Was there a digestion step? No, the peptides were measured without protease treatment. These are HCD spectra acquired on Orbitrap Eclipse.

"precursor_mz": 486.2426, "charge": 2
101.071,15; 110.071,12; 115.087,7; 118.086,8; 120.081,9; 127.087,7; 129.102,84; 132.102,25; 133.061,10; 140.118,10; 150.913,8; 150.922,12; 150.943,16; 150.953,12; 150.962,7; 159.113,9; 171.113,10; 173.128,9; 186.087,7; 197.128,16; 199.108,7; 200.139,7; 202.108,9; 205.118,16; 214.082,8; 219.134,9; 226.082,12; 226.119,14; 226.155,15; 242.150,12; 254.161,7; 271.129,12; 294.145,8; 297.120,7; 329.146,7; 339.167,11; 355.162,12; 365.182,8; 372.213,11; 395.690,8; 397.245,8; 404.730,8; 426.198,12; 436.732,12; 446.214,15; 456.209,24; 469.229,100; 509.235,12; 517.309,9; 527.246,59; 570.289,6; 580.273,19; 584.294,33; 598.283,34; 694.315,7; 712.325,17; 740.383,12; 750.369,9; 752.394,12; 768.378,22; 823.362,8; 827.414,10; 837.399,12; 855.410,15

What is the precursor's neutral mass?
970.471 Da, where the mass equals 2 times (m/z − 1.00728).

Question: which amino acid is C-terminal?
Leucine or isoleucine (L/I)

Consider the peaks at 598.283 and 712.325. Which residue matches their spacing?
A residue mass of 114.043, that of asparagine (N), matches the observed gap of 114.042.

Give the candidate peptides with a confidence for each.
TPQEAANQL
Probability correct: 99%
Alternatives: nothing close

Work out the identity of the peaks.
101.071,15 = immonium Q; 110.071,12 = unknown; 115.087,7 = unknown; 118.086,8 = unknown; 120.081,9 = unknown; 127.087,7 = unknown; 129.102,84 = unknown; 132.102,25 = y1; 133.061,10 = unknown; 140.118,10 = unknown; 150.913,8 = unknown; 150.922,12 = unknown; 150.943,16 = unknown; 150.953,12 = unknown; 150.962,7 = unknown; 159.113,9 = unknown; 171.113,10 = a2; 173.128,9 = unknown; 186.087,7 = unknown; 197.128,16 = unknown; 199.108,7 = b2; 200.139,7 = unknown; 202.108,9 = unknown; 205.118,16 = unknown; 214.082,8 = unknown; 219.134,9 = unknown; 226.082,12 = unknown; 226.119,14 = unknown; 226.155,15 = unknown; 242.150,12 = y2-H2O; 254.161,7 = unknown; 271.129,12 = unknown; 294.145,8 = unknown; 297.120,7 = unknown; 329.146,7 = internal-QEA; 339.167,11 = unknown; 355.162,12 = internal-PQE; 365.182,8 = unknown; 372.213,11 = unknown; 395.690,8 = unknown; 397.245,8 = unknown; 404.730,8 = unknown; 426.198,12 = internal-PQEA; 436.732,12 = unknown; 446.214,15 = unknown; 456.209,24 = b4; 469.229,100 = unknown; 509.235,12 = b5-H2O; 517.309,9 = unknown; 527.246,59 = b5; 570.289,6 = a6; 580.273,19 = b6-H2O; 584.294,33 = unknown; 598.283,34 = b6; 694.315,7 = b7-H2O; 712.325,17 = b7; 740.383,12 = unknown; 750.369,9 = unknown; 752.394,12 = unknown; 768.378,22 = unknown; 823.362,8 = b8-NH3; 827.414,10 = unknown; 837.399,12 = unknown; 855.410,15 = unknown

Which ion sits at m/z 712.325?
The peak at m/z 712.325 is b7: the first 7 residues (TPQEAAN), charge 1+.

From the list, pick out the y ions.
y1.

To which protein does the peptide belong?
Protein NYNRIN (NYNRIN, Q9P2P1), residues 276 to 284.